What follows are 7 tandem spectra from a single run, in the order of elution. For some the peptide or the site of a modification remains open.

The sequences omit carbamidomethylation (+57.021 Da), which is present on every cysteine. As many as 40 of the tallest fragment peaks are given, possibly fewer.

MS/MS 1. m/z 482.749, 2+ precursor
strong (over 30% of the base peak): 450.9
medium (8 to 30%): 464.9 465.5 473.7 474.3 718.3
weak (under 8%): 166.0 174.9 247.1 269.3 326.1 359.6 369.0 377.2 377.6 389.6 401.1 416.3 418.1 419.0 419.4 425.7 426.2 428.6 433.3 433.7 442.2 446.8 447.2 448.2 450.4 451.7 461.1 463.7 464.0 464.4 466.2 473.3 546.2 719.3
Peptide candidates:
* VM[Oxidation]GDKATAR 99%
PTMs: oxidation on M2; Chemical formula: C38H69N13O14S; Matched intensity: 15%; Bonds covered: 4 of 8; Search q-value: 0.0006; Order taken from the database: G3-D4, A6-R9
Assigned peaks: [(473.7, "prec-H2O 2+"), (718.3, "y7"), (433.3, "y8 2+"), (546.2, "y5"), (359.6, "y7 2+"), (419.0, "b4"), (418.1, "y4")]

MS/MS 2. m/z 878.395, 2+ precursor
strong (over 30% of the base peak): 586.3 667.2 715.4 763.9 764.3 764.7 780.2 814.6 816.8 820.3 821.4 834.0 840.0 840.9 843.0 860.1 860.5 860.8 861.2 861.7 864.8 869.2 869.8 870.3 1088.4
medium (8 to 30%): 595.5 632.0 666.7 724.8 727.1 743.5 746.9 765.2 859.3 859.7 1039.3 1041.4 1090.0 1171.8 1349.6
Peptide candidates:
* SLRNDEPNYGSDSSSK 60%
Assigned peaks: [(715.4, "b6"), (869.2, "prec-H2O 2+"), (667.2, "y7"), (586.3, "b5"), (1041.4, "y10")]

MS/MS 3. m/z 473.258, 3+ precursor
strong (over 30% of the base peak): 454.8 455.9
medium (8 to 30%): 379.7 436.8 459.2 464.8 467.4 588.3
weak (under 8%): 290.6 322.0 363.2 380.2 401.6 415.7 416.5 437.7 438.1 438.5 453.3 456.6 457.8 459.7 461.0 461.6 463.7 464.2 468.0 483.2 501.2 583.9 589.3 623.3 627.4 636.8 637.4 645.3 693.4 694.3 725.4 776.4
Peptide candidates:
* RDGPGPLHSPAVSK 90%
PTMs: none; Chemical formula: C61H100N20O19; Matched intensity: 17%; Bonds covered: 3 of 13; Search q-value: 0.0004; Order taken from the database: R1-L7, P10-K14
Assigned peaks: [(467.4, "prec-H2O 3+"), (459.2, "b9 2+"), (588.3, "y6"), (693.4, "b7"), (725.4, "y7"), (694.3, "b7 isotope"), (501.2, "y5"), (589.3, "y6 isotope")]

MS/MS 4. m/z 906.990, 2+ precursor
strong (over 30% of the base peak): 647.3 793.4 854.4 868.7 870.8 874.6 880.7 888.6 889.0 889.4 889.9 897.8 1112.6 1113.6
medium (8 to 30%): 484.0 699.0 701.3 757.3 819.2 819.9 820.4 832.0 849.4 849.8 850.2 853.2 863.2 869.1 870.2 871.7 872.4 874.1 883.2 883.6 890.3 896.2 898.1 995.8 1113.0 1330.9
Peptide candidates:
* SVISDAKHETLSGVLEK 90%
PTMs: none; Chemical formula: C78H133N21O28; Matched intensity: 14%; Bonds covered: 2 of 16; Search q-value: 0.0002; Order taken from the database: S1-I3, S4-K7, H8-K17
Assigned peaks: [(897.8, "prec-H2O 2+"), (1112.6, "y10"), (820.4, "b8-H2O"), (757.3, "y14 2+"), (701.3, "b7")]

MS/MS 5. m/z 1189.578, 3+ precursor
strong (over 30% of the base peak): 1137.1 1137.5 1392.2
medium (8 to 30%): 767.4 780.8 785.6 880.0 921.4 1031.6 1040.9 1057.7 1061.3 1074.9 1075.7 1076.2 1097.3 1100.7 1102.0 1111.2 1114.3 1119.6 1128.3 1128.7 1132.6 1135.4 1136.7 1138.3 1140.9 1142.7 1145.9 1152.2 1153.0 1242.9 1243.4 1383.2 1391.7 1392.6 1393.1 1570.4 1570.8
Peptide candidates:
* [Acetyl]-ADTVEKVPTVVESSSSSTVEASNSAEKTEPTTEK 60%
Assigned peaks: [(1392.2, "y27 2+"), (785.6, "b7"), (1243.4, "y24 2+"), (1152.2, "y33 3+"), (767.4, "b7-H2O")]

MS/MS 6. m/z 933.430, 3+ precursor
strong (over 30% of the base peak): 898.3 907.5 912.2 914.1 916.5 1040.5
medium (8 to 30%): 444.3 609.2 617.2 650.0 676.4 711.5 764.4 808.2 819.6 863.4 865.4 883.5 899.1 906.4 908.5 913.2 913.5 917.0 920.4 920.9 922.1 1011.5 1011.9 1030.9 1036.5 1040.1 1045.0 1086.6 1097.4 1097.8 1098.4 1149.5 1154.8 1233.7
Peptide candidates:
* DFDLNDGPVGDDAAVEPSMVLNQHSR 60%
Assigned peaks: [(1097.4, "y21 2+"), (1040.1, "y20 2+"), (1011.9, "y19 2+"), (913.5, "y17 2+"), (1154.8, "y22 2+")]

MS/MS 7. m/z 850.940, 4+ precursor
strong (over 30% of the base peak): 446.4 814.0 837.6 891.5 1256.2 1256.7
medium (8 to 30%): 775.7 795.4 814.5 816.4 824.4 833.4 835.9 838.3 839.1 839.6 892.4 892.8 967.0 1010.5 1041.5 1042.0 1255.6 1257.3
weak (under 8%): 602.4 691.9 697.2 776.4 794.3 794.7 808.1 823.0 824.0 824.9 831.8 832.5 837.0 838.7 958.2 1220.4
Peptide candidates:
* KLTENGQAVDLNVVLDKLMNEGGAPPGGFFGGR 90%
PTMs: none; Chemical formula: C149H238N42O47S; Matched intensity: 56%; Bonds covered: 6 of 32; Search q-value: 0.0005; Order taken from the database: K1-V13, V14-M19, N20-G23, G27-R33
Assigned peaks: [(446.4, "y9 2+"), (891.5, "y9"), (837.6, "b24 3+ or y17-H2O 2+"), (814.0, "b23 3+"), (1255.6, "b24 2+ or a12"), (814.5, "a8"), (892.4, "y9 isotope"), (1042.0, "b19 2+"), (1010.5, "y20 2+"), (824.4, "b8-H2O"), (967.0, "b18-H2O 2+"), (794.3, "y8"), (691.9, "b13 2+"), (1220.4, "b23 2+"), (697.2, "y7")]

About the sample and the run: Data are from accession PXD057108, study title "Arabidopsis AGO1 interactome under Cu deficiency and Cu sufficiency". Origin (species): Arabidopsis thaliana. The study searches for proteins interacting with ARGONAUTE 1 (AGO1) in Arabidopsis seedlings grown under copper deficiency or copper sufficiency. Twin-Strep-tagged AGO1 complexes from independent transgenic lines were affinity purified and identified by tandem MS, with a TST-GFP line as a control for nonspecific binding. Conditions of this sample: strain: Col-0; material: seedlings; time: 12 days growth; extract: Strep-Tactin affinity purification of TST-AGO1 complexes. Protease: trypsin. MS/MS on Orbitrap Fusion, fragmentation by CID. Fragment tolerance: 0.5 m/z.